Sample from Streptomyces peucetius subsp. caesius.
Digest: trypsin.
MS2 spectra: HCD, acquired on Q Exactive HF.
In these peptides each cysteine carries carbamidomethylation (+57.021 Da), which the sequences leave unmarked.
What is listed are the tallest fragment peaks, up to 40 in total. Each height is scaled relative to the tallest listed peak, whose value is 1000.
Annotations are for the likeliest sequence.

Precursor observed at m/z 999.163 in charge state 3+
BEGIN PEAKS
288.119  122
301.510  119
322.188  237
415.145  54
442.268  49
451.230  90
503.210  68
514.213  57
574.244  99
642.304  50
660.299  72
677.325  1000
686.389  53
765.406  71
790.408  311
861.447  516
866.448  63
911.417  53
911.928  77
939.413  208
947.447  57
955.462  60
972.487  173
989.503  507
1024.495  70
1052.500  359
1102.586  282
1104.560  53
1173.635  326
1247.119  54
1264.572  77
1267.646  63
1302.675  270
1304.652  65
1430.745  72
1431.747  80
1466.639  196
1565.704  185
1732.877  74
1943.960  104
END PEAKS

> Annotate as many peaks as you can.
288.119 -> b3 | 322.188 -> y2 | 415.145 -> internal PDSD | 442.268 -> internal KEAL | 451.230 -> y3 | 503.210 -> b5 | 514.213 -> internal PDSDV | 574.244 -> b6 | 642.304 -> internal PDSDVK | 660.299 -> y5-NH3 | 677.325 -> y5 | 790.408 -> y6 | 861.447 -> y7 | 866.448 -> y15(2+) | 911.417 -> a9 | 911.928 -> b17(2+) | 939.413 -> b9 | 947.447 -> b18(2+) | 972.487 -> y17(2+) | 989.503 -> y8 | 1052.500 -> b10 | 1102.586 -> y9 | 1173.635 -> y10 | 1247.119 -> y22(2+) | 1264.572 -> b12 | 1302.675 -> y11 | 1430.745 -> y12 | 1431.747 -> y12+i | 1466.639 -> b14 | 1565.704 -> b15 | 1943.960 -> y17

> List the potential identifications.
SAESQALDHLPDSDVKEALQAIPEEFR (99%)

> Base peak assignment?
Ion: y5. m/z: 677.325. Corresponds to the last 5 residues (PEEFR), charge 1+.

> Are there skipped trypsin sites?
Number missed: 1, directly after K16.

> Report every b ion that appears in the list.
b3, b5, b6, b9, b10, b12, b14, b15, b17 and b18.

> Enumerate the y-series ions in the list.
y2, y3, y5, y6, y7, y8, y9, y10, y11, y12, y15, y17 and y22.